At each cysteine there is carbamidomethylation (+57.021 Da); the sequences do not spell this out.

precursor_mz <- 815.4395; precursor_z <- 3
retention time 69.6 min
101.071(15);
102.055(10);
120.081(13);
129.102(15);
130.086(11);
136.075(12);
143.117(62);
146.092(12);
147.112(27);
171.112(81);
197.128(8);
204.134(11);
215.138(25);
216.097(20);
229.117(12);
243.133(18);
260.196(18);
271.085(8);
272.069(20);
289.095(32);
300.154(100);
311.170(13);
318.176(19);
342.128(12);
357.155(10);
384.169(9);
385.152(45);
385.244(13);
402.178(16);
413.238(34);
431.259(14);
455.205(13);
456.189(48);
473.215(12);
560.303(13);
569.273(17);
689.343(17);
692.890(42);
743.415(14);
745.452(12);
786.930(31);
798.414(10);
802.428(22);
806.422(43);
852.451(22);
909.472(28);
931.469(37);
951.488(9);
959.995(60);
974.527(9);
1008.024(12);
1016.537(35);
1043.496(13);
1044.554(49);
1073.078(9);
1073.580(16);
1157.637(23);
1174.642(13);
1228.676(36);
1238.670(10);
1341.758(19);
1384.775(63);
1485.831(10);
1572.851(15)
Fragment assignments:
102.055 → imm E
129.102 → y(1)-H2O
130.086 → y(1)-NH3
143.117 → a(2)
147.112 → y(1)
171.112 → b(2)
197.128 → LT-H2O internal
215.138 → LT internal
216.097 → TN internal
229.117 → VE internal
243.133 → EI internal
260.196 → y(2)
300.154 → b(3)
385.244 → a(4)
413.238 → b(4)
692.890 → y(12)++
743.415 → y(13)++
745.452 → y(6)
786.930 → y(14)++
852.451 → y(15)++
909.472 → y(16)++
951.488 → y(17)-NH3++
959.995 → y(17)++
974.527 → y(8)
1008.024 → y(18)-NH3++
1016.537 → y(18)++
1043.496 → b(10)-NH3
1073.078 → y(19)++
1073.580 → y(19)++ isotope
1174.642 → y(10)
1384.775 → y(12)
1485.831 → y(13)
1572.851 → y(14)
Peptide: AVEILTNMSTPLSLNDRESLLK
Estimated confidence: very high
Other candidates: none in contention
Formula: C105H182N28O36S; Intensity explained: 58%; Cleavages seen: 14 of 21; Source protein: T-complex protein 1 subunit delta (LOC116287567, A0A6P8HBP9)

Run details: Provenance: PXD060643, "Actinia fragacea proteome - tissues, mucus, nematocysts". The material is from Actinia fragacea. Sample conditions: material: nematocysts; extract: SDT buffer protein extract, trypsin digest. enzyme=trypsin. Analysis was carried out on Q Exactive HF.